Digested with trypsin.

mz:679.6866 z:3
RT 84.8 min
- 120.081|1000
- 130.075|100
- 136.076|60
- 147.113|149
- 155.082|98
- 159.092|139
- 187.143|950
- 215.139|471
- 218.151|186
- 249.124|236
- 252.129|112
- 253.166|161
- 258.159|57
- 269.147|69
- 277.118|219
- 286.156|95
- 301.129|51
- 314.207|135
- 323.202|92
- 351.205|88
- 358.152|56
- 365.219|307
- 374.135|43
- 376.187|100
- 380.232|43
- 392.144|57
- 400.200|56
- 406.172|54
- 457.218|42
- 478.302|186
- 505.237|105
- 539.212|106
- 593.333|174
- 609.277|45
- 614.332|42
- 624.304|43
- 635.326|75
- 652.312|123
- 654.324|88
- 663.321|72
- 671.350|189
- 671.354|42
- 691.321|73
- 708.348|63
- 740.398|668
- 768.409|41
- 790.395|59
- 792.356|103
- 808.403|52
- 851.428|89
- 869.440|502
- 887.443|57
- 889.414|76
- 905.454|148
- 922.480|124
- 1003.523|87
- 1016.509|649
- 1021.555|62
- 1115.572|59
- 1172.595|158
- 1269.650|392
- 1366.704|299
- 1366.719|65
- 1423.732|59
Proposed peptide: TIVWNGPPGVFEFDIFAK
Est. probability: 99%
Elemental formula: C100H141N21O25; Bond coverage: 15 of 17; Measured neutral mass: 2036.038 Da
Ion assignments: 120.081 = imm. F, 147.113 = y1, 155.082 = internal-GP, 159.092 = imm. W, 187.143 = a2, 215.139 = b2, 218.151 = y2, 249.124 = internal-FE-28, 258.159 = internal-VW-28, 277.118 = internal-FE, 286.156 = internal-VW, 301.129 = internal-WN, 314.207 = b3, 351.205 = internal-PPGV, 358.152 = internal-WNG, 365.219 = y3, 374.135 = internal-EFD-18, 376.187 = internal-VFE, 392.144 = internal-EFD, 400.200 = internal-VWN, 457.218 = internal-VWNG, 478.302 = y4, 539.212 = internal-FEFD, 593.333 = y5, 614.332 = b5, 635.326 = y11^2, 654.324 = b6-17, 671.350 = b6, 740.398 = y6, 768.409 = b7, 851.428 = y7-18, 869.440 = y7, 905.454 = b9-17, 922.480 = b9, 1003.523 = b10-18, 1016.509 = y8, 1021.555 = b10, 1115.572 = y9, 1172.595 = y10, 1269.650 = y11, 1366.704 = y12, 1423.732 = y13